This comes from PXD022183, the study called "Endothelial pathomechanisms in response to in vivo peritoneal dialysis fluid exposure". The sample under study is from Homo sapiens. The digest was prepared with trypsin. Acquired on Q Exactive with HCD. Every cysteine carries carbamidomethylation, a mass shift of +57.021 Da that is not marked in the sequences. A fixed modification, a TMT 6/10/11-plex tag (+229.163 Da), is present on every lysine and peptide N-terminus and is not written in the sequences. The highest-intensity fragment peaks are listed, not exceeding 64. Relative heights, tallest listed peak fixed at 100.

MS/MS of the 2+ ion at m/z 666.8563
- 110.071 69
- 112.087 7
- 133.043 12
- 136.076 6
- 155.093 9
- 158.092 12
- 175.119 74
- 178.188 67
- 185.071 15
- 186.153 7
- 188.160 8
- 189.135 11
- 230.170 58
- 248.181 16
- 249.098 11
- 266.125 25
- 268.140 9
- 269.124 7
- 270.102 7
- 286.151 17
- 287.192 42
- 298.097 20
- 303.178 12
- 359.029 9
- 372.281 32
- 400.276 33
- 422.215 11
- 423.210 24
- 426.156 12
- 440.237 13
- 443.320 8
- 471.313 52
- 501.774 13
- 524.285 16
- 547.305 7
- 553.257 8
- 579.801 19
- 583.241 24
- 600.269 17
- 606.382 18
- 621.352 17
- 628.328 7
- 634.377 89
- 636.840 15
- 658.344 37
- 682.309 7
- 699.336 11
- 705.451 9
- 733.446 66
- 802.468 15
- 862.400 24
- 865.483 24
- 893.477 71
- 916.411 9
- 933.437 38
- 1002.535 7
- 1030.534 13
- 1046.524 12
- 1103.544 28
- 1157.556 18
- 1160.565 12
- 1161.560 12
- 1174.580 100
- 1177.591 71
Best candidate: GLAYVCHQR
How sure: near certain, 99%
Other possibilities: none found
PTMs: only the fixed ones | Chemical formula: C55[13C]4H94N17[15N]O15S | Bond coverage: 8 of 8 | Protein match: Glutamine--tRNA ligase (QARS1, P47897)
Interpreted peaks: {"110.071": "imm H", "112.087": "imm R-NH3", "133.043": "imm C(cam)", "136.076": "imm Y", "158.092": "y1-NH3", "175.119": "y1", "230.170": "whole tag", "266.125": "int. HQ", "270.102": "int. CH-CO", "286.151": "y2-NH3", "287.192": "b1", "298.097": "int. CH", "303.178": "y2", "372.281": "a2", "400.276": "b2", "423.210": "y3-NH3", "426.156": "int. CHQ", "440.237": "y3", "443.320": "a3", "471.313": "b3", "579.801": "b8^2", "583.241": "y4-NH3", "600.269": "y4", "606.382": "a4", "634.377": "b4", "658.344": "p-NH3^2", "682.309": "y5-NH3", "699.336": "y5", "705.451": "a5", "733.446": "b5", "862.400": "y6", "865.483": "a6", "893.477": "b6", "916.411": "y7-NH3", "933.437": "y7", "1002.535": "a7", "1030.534": "b7", "1046.524": "y8"}